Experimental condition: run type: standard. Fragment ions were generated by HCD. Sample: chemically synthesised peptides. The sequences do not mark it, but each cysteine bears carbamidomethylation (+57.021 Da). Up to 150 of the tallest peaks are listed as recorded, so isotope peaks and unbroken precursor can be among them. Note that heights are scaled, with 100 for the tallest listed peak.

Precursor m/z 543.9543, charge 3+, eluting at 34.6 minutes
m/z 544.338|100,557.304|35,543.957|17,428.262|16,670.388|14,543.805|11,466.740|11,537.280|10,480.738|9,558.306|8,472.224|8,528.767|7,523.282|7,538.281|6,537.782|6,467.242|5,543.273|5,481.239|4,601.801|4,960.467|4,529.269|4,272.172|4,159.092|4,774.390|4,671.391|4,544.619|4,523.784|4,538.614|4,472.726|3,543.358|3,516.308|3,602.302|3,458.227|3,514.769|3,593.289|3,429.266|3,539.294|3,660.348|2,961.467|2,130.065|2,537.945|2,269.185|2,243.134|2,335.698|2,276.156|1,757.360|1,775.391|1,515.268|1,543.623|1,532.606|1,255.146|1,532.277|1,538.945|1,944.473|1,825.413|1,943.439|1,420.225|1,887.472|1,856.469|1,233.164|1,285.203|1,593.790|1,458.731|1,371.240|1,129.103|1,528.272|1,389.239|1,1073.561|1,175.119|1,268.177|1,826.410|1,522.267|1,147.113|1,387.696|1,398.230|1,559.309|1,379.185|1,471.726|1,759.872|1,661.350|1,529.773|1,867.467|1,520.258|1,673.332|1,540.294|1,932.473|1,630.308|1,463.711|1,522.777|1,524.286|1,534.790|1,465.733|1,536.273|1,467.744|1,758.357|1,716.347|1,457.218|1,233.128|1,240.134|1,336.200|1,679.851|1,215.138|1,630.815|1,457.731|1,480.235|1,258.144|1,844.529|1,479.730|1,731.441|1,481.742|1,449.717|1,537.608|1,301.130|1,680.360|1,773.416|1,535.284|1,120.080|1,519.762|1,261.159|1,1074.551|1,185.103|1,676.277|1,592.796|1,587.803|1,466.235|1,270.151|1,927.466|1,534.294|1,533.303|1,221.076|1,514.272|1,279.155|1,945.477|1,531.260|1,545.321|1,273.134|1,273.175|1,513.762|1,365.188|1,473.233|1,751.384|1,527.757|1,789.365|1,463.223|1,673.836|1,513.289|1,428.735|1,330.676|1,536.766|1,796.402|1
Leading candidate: KRPYDNWLEGVPR
Confidence in the match: very strong, 99%
Intensity explained: 51%
Order taken from the database: P3-D5
Fragment assignments: y1 175.119, y2 272.172, y3 371.240, y4 428.262, y5 557.304, y5^2 279.155, y6 670.388, y6^2 335.698, y7 856.469, y7^2 428.735, y11^2 673.332, y12^2 751.384, b2 285.203, b5 660.348, b5^2 330.676, b6 774.390, b6^2 387.696, b7 960.467, b7^2 480.738, b8 1073.561, b8^2 537.280, b9^2 601.801, b10^2 630.308, b11^2 679.851, y2-NH3 255.146, y5-H2O 539.294, y5-H2O^2 270.151, y7-NH3^2 420.225, b2-NH3 268.177, b6-NH3 757.360, b6-NH3^2 379.185, b7-NH3 943.439, b7-NH3^2 472.224, b8-H2O^2 528.272, b8-NH3^2 528.767, b9-H2O^2 592.796, b9-NH3^2 593.289, a7 932.473, parent^3 543.957, int. LE-CO 215.138, int. LE 243.134, int. NW-CO 273.134, int. NW 301.130, int. PYDNW 676.277, W immonium 159.092, y2+i 273.175, y6^2+i 336.200, y4+i 429.266, b7-NH3^2+i 472.726, b7^2+i 481.239, b7^2+2i 481.742, b8-NH3^2+i 529.269, b8-NH3^2+2i 529.773, b8^2+i 537.782, b8^2+2i 538.281, y5-H2O+i 540.294, y5+i 558.306, y5+2i 559.309, b9-NH3^2+i 593.790, b9^2+i 602.302, b10^2+i 630.815, b5+i 661.350, y6+i 671.391, y11^2+i 673.836, b6-NH3+i 758.357, b6+i 775.391, b7+i 961.467